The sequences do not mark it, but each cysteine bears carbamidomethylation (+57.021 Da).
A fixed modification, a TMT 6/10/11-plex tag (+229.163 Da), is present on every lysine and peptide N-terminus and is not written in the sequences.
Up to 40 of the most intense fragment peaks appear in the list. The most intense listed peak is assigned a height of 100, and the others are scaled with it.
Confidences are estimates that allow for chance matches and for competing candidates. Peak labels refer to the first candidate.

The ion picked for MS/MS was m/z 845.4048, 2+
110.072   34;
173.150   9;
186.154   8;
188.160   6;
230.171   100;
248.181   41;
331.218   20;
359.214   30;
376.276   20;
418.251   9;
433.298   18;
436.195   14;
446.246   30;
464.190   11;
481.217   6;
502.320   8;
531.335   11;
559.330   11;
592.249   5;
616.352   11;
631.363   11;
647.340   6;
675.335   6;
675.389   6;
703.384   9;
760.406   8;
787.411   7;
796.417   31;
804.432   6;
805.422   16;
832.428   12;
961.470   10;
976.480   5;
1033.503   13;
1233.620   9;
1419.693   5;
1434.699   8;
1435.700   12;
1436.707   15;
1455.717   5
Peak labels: 376.276 [y(1)], 433.298 [y(2)], 359.214 [b(1)], 446.246 [b(2)], 559.330 [b(3)], 616.352 [b(4)], 703.384 [b(5)], 832.428 [b(6)], 961.470 [b(7)], 502.320 [y(3)-H3PO4], 631.363 [y(4)-H3PO4], 760.406 [y(5)-H3PO4], 976.480 [y(7)-H3PO4], 1033.503 [y(8)-H3PO4], 1233.620 [y(10)-H3PO4], 331.218 [a(1)], 418.251 [a(2)], 531.335 [a(3)], 675.389 [a(5)], 804.432 [a(6)], 796.417 [precursor-H3PO4(2+)], 230.171 [intact tag]
Top candidate: ESLGSEEES(+79.97)GK
Estimated confidence: very high, 99%
PTMs: phosphorylation on S9; Precursor error: +2.3 ppm; Source protein: FACT complex subunit SPT16 (Supt16h, Q920B9); Location: 978-988; Taxon: Mus musculus; Order not fixed by the main ion series: E8-S9

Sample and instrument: The sample was taken from Mus musculus. Recorded for this sample: strain: C57BL/6J; material: pancreatic islets.